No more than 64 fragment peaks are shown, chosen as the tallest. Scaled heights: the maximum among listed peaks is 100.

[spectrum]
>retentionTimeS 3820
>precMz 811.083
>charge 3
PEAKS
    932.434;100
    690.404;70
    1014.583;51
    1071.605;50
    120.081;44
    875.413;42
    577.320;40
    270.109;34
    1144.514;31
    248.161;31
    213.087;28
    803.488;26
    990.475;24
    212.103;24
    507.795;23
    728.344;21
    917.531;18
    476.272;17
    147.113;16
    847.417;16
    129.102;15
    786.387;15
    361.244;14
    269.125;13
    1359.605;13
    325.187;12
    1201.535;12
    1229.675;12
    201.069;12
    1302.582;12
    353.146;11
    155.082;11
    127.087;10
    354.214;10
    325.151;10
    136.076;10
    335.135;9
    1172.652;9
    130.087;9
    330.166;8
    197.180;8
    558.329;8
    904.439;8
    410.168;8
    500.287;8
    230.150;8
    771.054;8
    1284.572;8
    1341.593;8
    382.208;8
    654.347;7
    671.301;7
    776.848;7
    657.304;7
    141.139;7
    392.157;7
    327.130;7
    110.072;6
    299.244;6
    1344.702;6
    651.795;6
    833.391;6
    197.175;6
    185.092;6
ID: (ac)-RKIWC(cam)FGPDGTGPNILTDITK 85%
PTMs: acetylation on the N-terminus and carbamidomethylation on C5
Formula: C109H171N29O32S
Calculated mass: 2430.2366 Da
Explained intensity: 57%
Cleavages seen: 13 of 20
Organism: Homo sapiens
Order not shown by the fragments: R1-P8
Assignments:
ion	m/z
y6	690.404
y9	1014.583
y10	1071.605
immonium F	120.081
y5	577.320
int. GPD	270.109
y2	248.161
int. PD	213.087
y7	803.488
int. PN	212.103
y9^2	507.795
y8	917.531
y4	476.272
y1	147.113
y1-H2O	129.102
y3	361.244
int. GPN	269.125
int. PNI	325.187
y12	1229.675
int. GP	155.082
int. GP-CO	127.087
y11	1172.652
y1-NH3	130.087
int. LTD	330.166
y2-H2O	230.150
int. GPNI	382.208
int. PNILTD	654.347
int. GPDG	327.130
y13	1344.702
int. PD-CO	185.092

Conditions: The sample originates from Homo sapiens. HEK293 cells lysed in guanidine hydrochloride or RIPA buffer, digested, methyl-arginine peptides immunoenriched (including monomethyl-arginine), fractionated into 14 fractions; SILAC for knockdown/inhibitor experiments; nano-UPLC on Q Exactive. How were the ions fragmented? By HCD.